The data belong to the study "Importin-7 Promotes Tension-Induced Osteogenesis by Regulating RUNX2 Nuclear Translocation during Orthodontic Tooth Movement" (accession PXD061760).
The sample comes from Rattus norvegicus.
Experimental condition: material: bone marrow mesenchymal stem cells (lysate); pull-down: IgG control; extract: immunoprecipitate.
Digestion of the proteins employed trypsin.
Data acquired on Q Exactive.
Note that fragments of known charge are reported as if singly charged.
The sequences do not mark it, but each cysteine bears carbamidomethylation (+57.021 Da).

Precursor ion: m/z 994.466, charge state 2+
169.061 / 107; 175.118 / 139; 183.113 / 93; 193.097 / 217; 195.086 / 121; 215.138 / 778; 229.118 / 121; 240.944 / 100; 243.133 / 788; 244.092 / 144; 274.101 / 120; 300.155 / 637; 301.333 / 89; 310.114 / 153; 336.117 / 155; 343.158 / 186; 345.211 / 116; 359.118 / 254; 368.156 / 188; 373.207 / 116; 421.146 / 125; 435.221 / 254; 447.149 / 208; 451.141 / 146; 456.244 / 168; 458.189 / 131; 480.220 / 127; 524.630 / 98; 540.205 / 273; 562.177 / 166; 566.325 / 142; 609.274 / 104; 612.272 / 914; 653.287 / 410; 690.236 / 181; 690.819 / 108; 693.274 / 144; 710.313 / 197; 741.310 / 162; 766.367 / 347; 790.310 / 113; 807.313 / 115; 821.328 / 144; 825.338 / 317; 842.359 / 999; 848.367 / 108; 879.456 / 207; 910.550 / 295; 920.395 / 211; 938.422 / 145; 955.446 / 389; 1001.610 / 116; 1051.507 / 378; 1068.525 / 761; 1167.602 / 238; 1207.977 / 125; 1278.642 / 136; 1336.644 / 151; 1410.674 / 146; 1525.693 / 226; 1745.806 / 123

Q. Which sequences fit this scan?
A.
  IEGYDDQVLITEHGDLGN (confidence 98%)

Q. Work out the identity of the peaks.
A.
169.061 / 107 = ?; 175.118 / 139 = ?; 183.113 / 93 = ?; 193.097 / 217 = ?; 195.086 / 121 = int(HG); 215.138 / 778 = a2+; 229.118 / 121 = int(DL); 240.944 / 100 = ?; 243.133 / 788 = b2+; 244.092 / 144 = int(DQ); 274.101 / 120 = ?; 300.155 / 637 = b3+; 301.333 / 89 = ?; 310.114 / 153 = int(HGD); 336.117 / 155 = int(GYD); 343.158 / 186 = int(DQV); 345.211 / 116 = ?; 359.118 / 254 = int(DDQ); 368.156 / 188 = int(TEH); 373.207 / 116 = ?; 421.146 / 125 = ?; 435.221 / 254 = ?; 447.149 / 208 = ?; 451.141 / 146 = int(GYDD); 456.244 / 168 = int(DQVL); 458.189 / 131 = y5-NH3+; 480.220 / 127 = ?; 524.630 / 98 = ?; 540.205 / 273 = ?; 562.177 / 166 = ?; 566.325 / 142 = ?; 609.274 / 104 = ?; 612.272 / 914 = y6+; 653.287 / 410 = ?; 690.236 / 181 = ?; 690.819 / 108 = ?; 693.274 / 144 = b6+; 710.313 / 197 = ?; 741.310 / 162 = y7+; 766.367 / 347 = ?; 790.310 / 113 = ?; 807.313 / 115 = ?; 821.328 / 144 = b7+; 825.338 / 317 = y8-NH3+; 842.359 / 999 = y8+; 848.367 / 108 = ?; 879.456 / 207 = ?; 910.550 / 295 = ?; 920.395 / 211 = b8+; 938.422 / 145 = y9-NH3+; 955.446 / 389 = y9+; 1001.610 / 116 = ?; 1051.507 / 378 = y10-NH3+; 1068.525 / 761 = y10+; 1167.602 / 238 = y11+; 1207.977 / 125 = ?; 1278.642 / 136 = y12-NH3+; 1336.644 / 151 = ?; 1410.674 / 146 = y13+; 1525.693 / 226 = y14+; 1745.806 / 123 = y16+